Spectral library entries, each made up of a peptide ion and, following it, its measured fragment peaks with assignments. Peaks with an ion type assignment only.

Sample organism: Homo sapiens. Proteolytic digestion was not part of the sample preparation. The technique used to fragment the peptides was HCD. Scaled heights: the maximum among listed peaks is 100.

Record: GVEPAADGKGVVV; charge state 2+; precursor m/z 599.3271
102.055	39	E immonium
118.086	13	y1
129.102	100	a2
157.097	65	b2
217.155	17	y2
240.136	9	internal-PAA
355.162	18	internal-PAAD
456.760	10	y10^2
540.280	18	internal-PAADGK
673.400	10	y7
744.433	13	y8
815.473	15	y9
912.519	12	y10
How sure: 99%